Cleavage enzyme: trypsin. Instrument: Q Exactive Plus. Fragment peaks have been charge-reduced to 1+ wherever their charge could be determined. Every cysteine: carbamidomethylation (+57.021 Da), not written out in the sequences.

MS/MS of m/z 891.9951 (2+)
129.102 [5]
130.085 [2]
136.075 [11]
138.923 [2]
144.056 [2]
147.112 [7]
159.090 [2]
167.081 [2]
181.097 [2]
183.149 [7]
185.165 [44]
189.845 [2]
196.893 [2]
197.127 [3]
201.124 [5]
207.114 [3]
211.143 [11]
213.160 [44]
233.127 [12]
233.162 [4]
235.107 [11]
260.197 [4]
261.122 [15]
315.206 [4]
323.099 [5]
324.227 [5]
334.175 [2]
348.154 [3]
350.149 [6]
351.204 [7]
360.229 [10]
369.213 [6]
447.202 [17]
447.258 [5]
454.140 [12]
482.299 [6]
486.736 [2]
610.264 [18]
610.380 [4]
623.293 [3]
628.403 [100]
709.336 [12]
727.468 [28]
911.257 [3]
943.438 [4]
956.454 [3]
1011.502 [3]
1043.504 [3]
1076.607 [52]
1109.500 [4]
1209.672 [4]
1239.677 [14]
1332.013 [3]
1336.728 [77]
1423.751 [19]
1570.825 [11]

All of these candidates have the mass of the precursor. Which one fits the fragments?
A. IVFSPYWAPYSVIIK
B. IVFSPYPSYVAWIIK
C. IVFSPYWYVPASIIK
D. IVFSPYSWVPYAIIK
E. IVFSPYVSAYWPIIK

C (IVFSPYWYVPASIIK). Matched b and y fragment ions: 10 for A, 10 for B, 12 for C, 10 for D and 10 for E.

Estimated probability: 99%
Matched peaks: 129.102 is y1-H2O, 130.085 is y1-NH3, 136.075 is immonium Y, 147.112 is y1, 159.090 is immonium W, 185.165 is a2, 197.127 is internal VP, 201.124 is internal SI, 207.114 is internal FS-CO, 213.160 is b2, 233.127 is internal PY-CO, 235.107 is internal FS, 260.197 is y2, 261.122 is internal PY, 334.175 is internal VFS, 348.154 is internal SPY, 350.149 is internal YW, 360.229 is b3, 369.213 is internal PASI, 447.202 is internal PYW, 447.258 is b4, 482.299 is internal PASII, 610.264 is internal PYWY, 628.403 is y6, 709.336 is internal PYWYV, 727.468 is y7, 1076.607 is y9, 1239.677 is y10, 1336.728 is y11, 1423.751 is y12, 1570.825 is y13